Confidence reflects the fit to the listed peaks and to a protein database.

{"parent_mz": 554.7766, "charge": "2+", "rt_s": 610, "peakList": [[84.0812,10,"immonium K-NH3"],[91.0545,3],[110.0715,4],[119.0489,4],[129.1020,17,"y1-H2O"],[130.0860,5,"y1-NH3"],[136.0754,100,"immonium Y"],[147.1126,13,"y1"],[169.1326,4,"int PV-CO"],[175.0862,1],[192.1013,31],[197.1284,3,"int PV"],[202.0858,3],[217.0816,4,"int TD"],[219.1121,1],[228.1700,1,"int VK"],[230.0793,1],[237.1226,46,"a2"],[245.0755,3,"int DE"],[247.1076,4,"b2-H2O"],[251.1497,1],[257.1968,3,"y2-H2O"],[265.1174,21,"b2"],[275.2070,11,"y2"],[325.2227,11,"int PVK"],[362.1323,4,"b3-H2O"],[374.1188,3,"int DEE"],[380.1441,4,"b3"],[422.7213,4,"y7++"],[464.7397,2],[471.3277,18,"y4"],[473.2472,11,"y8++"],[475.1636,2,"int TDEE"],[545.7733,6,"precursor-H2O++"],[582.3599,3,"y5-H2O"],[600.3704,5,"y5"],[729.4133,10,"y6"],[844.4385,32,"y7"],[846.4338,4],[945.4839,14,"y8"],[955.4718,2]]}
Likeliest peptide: YTDEEPVKK (confidence 90%)
Modified residues: none
Elemental formula: C49H77N11O18
Error: -5.5 ppm
Matched intensity: 87%
Bond coverage: 7 of 8
Protein match: Heterogeneous nuclear ribonucleoprotein D-like (HNRNPDL, O14979)
Location: 281-289
Species: Homo sapiens
Observed mass: 1107.539 Da
Order not shown by the fragments: P6-V7

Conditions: Taxonomy: Homo sapiens. Precursor fragmentation: HCD.